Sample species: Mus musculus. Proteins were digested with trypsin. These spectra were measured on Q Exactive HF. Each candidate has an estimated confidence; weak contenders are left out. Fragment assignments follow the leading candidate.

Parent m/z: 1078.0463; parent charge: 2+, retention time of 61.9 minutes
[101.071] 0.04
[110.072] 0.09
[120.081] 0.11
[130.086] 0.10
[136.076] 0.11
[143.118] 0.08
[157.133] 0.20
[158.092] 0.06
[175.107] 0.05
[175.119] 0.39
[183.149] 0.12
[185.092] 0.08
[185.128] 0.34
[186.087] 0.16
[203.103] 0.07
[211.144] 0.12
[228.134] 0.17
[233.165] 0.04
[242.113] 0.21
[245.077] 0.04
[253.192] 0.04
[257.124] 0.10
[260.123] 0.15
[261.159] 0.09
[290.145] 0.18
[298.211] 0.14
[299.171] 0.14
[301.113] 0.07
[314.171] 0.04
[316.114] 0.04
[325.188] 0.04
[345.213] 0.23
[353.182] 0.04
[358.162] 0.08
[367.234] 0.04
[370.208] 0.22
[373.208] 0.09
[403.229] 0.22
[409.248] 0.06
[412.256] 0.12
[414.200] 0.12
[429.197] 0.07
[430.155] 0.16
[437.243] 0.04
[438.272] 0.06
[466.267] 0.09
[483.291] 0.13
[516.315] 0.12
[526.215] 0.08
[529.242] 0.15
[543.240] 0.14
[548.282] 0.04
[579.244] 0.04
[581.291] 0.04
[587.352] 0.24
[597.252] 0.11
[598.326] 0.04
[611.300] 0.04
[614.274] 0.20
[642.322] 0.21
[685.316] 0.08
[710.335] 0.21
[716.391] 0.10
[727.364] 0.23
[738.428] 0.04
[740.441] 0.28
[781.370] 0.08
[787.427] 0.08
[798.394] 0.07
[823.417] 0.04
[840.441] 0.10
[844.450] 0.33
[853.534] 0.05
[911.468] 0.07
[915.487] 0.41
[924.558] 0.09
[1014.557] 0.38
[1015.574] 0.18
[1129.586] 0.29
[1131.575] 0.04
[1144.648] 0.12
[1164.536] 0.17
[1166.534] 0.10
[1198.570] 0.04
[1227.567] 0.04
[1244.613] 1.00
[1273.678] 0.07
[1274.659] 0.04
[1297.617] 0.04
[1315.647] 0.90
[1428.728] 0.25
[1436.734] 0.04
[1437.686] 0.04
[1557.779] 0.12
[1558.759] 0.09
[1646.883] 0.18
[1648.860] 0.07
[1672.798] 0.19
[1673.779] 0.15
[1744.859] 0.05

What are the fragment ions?
175.12 is y1; 290.15 is y2; 403.23 is y3; 516.32 is y4; 587.35 is y5; 716.39 is y6; 787.43 is y7; 844.45 is y8; 915.49 is y9; 1014.56 is y10; 1129.59 is y11; 1244.61 is y12; 1315.65 is y13; 1428.73 is y14; 1557.78 is y15; 1672.80 is y16; 185.13 is b2; 298.21 is b3; 412.26 is b4; 483.29 is b5; 598.33 is b6; 727.36 is b7; 840.44 is b8; 911.47 is b9; 158.09 is y1-NH3; 1227.57 is y12-NH3; 1297.62 is y13-H2O; 466.27 is b5-NH3; 581.29 is b6-NH3; 710.34 is b7-NH3; 823.42 is b8-NH3; 157.13 is a2; 186.09 is internal-NA; 228.13 is internal-IN; 245.08 is internal-DE; 299.17 is internal-INA; 301.11 is internal-NAD; 314.17 is internal-ELA; 316.11 is internal-ADE; 358.16 is internal-DEL; 414.20 is internal-INAD; 429.20 is internal-ADEL; 430.16 is internal-NADE

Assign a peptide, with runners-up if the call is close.
ALINADELAN[+0.9840]DVAGAEALLDR
How sure: secure, 99%

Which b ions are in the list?
b2, b3, b4, b5, b6, b7, b8 and b9.